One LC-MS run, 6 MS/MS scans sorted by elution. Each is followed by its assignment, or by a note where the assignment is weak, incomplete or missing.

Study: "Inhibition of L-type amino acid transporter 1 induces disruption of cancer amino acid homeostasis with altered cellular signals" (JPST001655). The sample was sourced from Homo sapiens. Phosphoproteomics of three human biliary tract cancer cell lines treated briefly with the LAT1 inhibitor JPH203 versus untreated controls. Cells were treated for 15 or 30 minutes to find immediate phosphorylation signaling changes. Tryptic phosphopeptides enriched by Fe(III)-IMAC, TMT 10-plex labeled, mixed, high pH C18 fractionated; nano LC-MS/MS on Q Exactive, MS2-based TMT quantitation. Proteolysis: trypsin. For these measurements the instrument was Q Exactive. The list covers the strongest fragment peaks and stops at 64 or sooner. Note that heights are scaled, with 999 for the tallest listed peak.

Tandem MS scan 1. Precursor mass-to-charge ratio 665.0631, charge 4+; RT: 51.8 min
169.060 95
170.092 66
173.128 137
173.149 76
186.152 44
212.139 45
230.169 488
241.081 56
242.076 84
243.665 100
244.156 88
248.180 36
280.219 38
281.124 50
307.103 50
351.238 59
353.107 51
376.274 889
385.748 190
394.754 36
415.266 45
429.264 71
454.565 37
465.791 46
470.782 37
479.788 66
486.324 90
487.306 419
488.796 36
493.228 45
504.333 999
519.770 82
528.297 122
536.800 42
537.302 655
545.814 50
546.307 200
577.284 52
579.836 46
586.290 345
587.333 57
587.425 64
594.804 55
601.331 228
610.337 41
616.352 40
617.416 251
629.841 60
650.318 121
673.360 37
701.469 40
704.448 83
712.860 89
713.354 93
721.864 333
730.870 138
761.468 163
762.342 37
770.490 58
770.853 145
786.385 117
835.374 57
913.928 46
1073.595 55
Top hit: (tmt)-K(tmt)NS(ph)STDQGS(ph)DEEGSLQK(tmt)
P(correct): 0.85
Lower-ranked matches: (tmt)-K(tmt)NSS(ph)TDQGS(ph)DEEGSLQK(tmt) 0.15
The doubt is over which residue is modified.
Mass error: -0.2 ppm
Intensity explained: 68%
Precursor neutral mass: 2656.223 Da
Assigned peaks, assuming the first:
230.17	tag ion
244.16	y2-NH3(2+)
351.24	b2(2+)
376.27	y1
385.75	b3-H3PO4(2+)
429.26	b4-H3PO4(2+)
479.79	b5-H3PO4(2+)
486.32	y2-H2O
487.31	y2-NH3
504.33	y2
519.77	b5-H2O(2+)
537.30	b6-H3PO4(2+)
577.28	b6-H2O(2+)
586.29	b6(2+)
587.43	b1
601.33	b7-H3PO4(2+)
617.42	y3
629.84	b8-H3PO4(2+)
650.32	b7(2+)
701.47	b2
704.45	y4
761.47	y5
770.49	b3-H3PO4
770.85	b10-H3PO4(2+)
835.37	b11-H3PO4(2+)
1073.60	b6-H3PO4

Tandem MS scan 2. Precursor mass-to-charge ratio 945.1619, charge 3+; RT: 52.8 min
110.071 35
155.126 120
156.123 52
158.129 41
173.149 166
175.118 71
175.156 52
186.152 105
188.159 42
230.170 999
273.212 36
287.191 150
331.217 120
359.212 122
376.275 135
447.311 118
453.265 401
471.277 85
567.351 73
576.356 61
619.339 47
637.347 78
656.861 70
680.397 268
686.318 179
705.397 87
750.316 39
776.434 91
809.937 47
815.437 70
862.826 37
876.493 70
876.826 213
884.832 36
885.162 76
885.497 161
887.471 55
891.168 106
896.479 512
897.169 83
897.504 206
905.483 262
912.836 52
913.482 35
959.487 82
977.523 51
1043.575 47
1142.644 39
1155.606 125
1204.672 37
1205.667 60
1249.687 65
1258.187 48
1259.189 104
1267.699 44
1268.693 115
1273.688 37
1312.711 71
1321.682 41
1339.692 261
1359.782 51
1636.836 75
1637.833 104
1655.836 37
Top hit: (tmt)-EM(ox)EDK(tmt)VTS(ph)PEK(tmt)AEEAK(tmt)
P(correct): 0.80
Lower-ranked matches: (tmt)-EM(ox)EDK(tmt)VT(ph)SPEK(tmt)AEEAK(tmt) 0.15
The doubt is over which residue is modified.
Precursor neutral mass: 2832.464 Da
Assigned peaks, assuming the first:
230.17	tag ion
331.22	a1
359.21	b1
376.28	y1
447.31	y2
567.35	y6(2+)
576.36	y3
680.40	y8(2+)
686.32	b4-CH4SO
705.40	y4
750.32	b4
776.43	y5
1043.58	b5-CH4SO
1142.64	b6-CH4SO
1155.61	y14-H2O(2+)
1359.78	y8

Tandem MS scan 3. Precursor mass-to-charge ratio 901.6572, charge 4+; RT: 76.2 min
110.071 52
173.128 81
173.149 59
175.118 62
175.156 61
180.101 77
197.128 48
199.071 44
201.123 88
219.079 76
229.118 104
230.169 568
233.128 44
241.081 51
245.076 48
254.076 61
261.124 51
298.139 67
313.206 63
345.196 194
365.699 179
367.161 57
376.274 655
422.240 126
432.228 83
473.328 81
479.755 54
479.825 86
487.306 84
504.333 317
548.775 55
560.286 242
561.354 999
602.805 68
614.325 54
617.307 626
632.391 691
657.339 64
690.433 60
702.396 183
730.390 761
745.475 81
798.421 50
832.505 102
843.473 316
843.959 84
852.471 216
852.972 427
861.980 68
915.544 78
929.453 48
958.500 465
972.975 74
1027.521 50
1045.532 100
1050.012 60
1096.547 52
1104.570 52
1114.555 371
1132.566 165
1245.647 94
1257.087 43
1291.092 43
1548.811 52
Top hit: (tmt)-DSQGLLDSSLM(ox)AS(ph)GTAS(ph)RSEDEESLAGQK(tmt)
P(correct): 0.20
Lower-ranked matches: (tmt)-DSQGLLDSSLM(ox)ASGTAS(ph)RS(ph)EDEESLAGQK(tmt) 0.20; (tmt)-DSQGLLDSSLM(ox)AS(ph)GTASRS(ph)EDEESLAGQK(tmt) 0.20; (tmt)-DSQGLLDSSLM(ox)AS(ph)GT(ph)ASRSEDEESLAGQK(tmt) 0.15
The doubt is over which residue is modified.
Precursor neutral mass: 3602.600 Da
Assigned peaks, assuming the first:
173.13	SL-CO internal
201.12	SL internal
219.08	M(ox)A internal
229.12	LD internal
230.17	tag ion
245.08	ED internal
261.12	LM(ox) internal
345.20	b1
376.27	y1
432.23	b2
487.31	y2-NH3
504.33	y2
560.29	b3
561.35	y3
617.31	b4
632.39	y4
702.40	a5
730.39	b5
745.48	y5
832.51	y6
843.47	b6
958.50	b7
1027.52	b8-H2O
1045.53	b8
1104.57	a9
1114.56	b9-H2O
1132.57	b9
1245.65	b10

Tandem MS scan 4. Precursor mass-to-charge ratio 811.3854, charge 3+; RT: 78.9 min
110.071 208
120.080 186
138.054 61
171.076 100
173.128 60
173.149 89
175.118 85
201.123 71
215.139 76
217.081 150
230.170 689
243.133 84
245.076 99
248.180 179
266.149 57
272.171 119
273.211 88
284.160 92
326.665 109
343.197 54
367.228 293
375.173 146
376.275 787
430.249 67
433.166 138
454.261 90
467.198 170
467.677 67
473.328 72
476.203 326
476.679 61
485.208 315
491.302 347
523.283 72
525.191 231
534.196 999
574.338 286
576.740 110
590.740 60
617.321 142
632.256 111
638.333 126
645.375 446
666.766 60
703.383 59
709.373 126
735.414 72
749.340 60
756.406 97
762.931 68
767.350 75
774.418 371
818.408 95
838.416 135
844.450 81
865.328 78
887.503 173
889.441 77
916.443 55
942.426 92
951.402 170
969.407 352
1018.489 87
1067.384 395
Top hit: (tmt)-HSS(ph)EDSDITSLIEAM(ox)DK(tmt)
P(correct): 0.95
Lower-ranked matches: (tmt)-HS(ph)SEDSDITSLIEAM(ox)DK(tmt) 0.05
The doubt is over which residue is modified.
Mass error: +4.6 ppm
Intensity explained: 70%
Precursor neutral mass: 2431.134 Da
Assigned peaks, assuming the first:
110.07	H immonium
173.13	SL-CO internal
201.12	SL internal
215.14	IT internal
217.08	ED-CO internal
230.17	tag ion
243.13	IE internal
245.08	ED internal
326.67	b4-H3PO4(2+)
367.23	b1
376.28	y1
433.17	b5(2+)
454.26	b2
467.68	b6-H2O(2+)
476.68	b6(2+)
485.21	b7-H3PO4(2+)
491.30	y2
523.28	b3-H3PO4
525.19	b7-H2O(2+)
534.20	b7(2+)
574.34	y3-CH4SO
590.74	b8(2+)
632.26	b9-H2O(2+)
638.33	y3
645.38	y4-CH4SO
709.37	y4
767.35	b5-H3PO4
774.42	y5-CH4SO
838.42	y5
865.33	b5
887.50	y6-CH4SO
969.41	b7-H3PO4
1067.38	b7

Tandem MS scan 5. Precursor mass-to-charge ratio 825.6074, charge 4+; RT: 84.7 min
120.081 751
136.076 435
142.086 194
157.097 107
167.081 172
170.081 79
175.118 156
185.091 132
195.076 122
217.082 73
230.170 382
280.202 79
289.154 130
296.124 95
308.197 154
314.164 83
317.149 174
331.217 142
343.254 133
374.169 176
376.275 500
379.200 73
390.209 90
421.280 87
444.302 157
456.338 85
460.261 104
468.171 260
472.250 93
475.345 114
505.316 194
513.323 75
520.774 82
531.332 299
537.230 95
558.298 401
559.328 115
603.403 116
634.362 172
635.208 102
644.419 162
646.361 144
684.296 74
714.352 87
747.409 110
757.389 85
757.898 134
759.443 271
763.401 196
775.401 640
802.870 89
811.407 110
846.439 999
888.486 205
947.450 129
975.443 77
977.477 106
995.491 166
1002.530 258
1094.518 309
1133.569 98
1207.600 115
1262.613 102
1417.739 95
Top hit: (tmt)-TISIDENMEPS(ph)PTGDFYPSPSS(ph)PAAGSR
P(correct): 0.45
Lower-ranked matches: (tmt)-TISIDENMEPSPTGDFY(ph)PSPSS(ph)PAAGSR 0.30; (tmt)-TISIDENMEPSPT(ph)GDFYPSPSS(ph)PAAGSR 0.05
The doubt is over which residue is modified.
Precursor neutral mass: 3298.400 Da
Assigned peaks, assuming the first:
120.08	F immonium
136.08	Y immonium
175.12	y1
230.17	tag ion
314.16	y7-H3PO4(2+)
331.22	b1
390.21	y4
444.30	b2
513.32	b3-H2O
531.33	b3
558.30	y6
635.21	PS(ph)PTGD internal
644.42	b4
714.35	y8-H3PO4
759.44	b5
811.41	y9-H3PO4
888.49	b6
995.49	y11-H3PO4
1002.53	b7
1133.57	b8
1262.61	b9

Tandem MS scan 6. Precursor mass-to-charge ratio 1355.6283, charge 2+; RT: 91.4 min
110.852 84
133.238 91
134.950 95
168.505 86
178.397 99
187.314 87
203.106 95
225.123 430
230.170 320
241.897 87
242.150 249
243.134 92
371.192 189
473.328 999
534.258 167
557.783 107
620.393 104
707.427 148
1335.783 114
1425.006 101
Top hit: (ac)-SLQYGAEETPLAGS(ph)YGAADSFPK(tmt)
P(correct): 0.40
Lower-ranked matches: (ac)-SLQYGAEETPLAGSY(ph)GAADSFPK(tmt) 0.25; (ac)-SLQYGAEET(ph)PLAGSYGAADSFPK(tmt) 0.20
The doubt is over which residue is modified.
Precursor neutral mass: 2709.242 Da
Assigned peaks, assuming the first:
225.12	b2-H2O
230.17	tag ion
242.15	LQ internal
243.13	b2
371.19	b3
473.33	y2
534.26	b4
620.39	y3
707.43	y4